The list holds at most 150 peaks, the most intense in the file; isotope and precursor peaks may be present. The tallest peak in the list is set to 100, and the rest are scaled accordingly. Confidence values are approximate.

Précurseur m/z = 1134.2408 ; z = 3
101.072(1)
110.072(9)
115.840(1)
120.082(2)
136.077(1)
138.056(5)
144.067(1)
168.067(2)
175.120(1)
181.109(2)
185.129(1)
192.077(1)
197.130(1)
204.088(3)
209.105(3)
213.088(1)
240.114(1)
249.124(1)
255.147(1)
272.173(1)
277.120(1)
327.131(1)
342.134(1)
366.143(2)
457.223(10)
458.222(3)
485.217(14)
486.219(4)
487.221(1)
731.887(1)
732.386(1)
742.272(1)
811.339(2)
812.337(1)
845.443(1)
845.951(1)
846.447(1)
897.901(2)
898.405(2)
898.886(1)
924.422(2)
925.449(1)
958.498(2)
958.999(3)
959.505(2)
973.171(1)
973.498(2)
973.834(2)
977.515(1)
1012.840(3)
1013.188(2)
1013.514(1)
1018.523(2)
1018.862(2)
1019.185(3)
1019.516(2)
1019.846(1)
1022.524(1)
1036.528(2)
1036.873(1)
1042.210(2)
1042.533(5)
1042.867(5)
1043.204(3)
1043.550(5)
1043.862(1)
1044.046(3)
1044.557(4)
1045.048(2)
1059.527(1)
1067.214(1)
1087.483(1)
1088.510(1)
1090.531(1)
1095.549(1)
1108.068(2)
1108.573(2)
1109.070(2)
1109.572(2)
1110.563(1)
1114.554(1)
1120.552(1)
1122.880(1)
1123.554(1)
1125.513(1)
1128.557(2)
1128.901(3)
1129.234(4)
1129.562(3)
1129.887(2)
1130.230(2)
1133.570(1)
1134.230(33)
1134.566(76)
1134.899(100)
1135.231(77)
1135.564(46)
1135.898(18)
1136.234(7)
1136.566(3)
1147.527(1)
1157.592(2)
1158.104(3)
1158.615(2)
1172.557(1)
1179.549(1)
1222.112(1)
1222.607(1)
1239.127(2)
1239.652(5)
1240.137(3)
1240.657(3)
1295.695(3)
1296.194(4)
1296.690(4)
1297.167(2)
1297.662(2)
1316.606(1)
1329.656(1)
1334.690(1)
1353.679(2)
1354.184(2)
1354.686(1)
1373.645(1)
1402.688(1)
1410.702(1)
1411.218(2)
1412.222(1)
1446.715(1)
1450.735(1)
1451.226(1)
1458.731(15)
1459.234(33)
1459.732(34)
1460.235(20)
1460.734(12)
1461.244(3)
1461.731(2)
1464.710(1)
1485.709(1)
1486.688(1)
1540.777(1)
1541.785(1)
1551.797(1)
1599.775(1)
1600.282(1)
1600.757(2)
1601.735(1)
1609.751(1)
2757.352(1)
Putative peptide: FEAHPNDLYVEGLPENIPFRSPSWYGIPR
Confidence: strong
Could also be: none in contention
Modified residues: none
Calculated mass: 3399.6677 Da
Precursor error: +9.7 ppm
Intensity explained: 67%
Stretches of unproven order: F1-E2, P5-D7, E11-L13, P14-E15, N16-I17, P18-I27
Marked peaks:
- immonium H, 110.072
- immonium F, 120.082
- immonium Y, 136.077
- y1, 175.120
- a2, 249.124
- y2-NH3, 255.147
- y2, 272.173
- b2, 277.120
- PND internal, 327.131
- a4, 457.223
- a4 M+1, 458.222
- b4, 485.217
- b4 M+1, 486.219
- b4 M+2, 487.221
- y12 2+, 731.887
- y12 2+ M+1, 732.386
- b7, 811.339
- b7 M+1, 812.337
- y14 2+, 845.443
- y14 2+ M+1, 845.951
- y14 2+ M+2, 846.447
- b8, 924.422
- y16 2+, 958.498
- y16 2+ M+1, 958.999
- y16 2+ M+2, 959.505
- y26 3+, 1018.523
- y26 3+ M+1, 1018.862
- b9, 1087.483
- y19 2+, 1108.068
- y19 2+ M+1, 1108.573
- y19 2+ M+2, 1109.070
- y19 2+ M+3, 1109.572
- precursor-NH3 3+, 1128.557
- precursor 3+, 1134.230
- precursor 3+ M+1, 1134.566
- precursor 3+ M+2, 1134.899
- precursor 3+ M+3, 1135.231
- y20 2+, 1157.592
- y21 2+, 1239.127
- y22 2+, 1295.695
- y22 2+ M+1, 1296.194
- y22 2+ M+2, 1296.690
- y25 2+, 1458.731
- y25 2+ M+1, 1459.234
- y25 2+ M+2, 1459.732
- y25 2+ M+3, 1460.235
- b13, 1485.709

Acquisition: Organism of origin: Homo sapiens. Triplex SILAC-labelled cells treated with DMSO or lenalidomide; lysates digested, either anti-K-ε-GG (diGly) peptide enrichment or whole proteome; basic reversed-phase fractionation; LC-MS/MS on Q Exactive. Digested with trypsin. For these spectra the fragmentation method was HCD.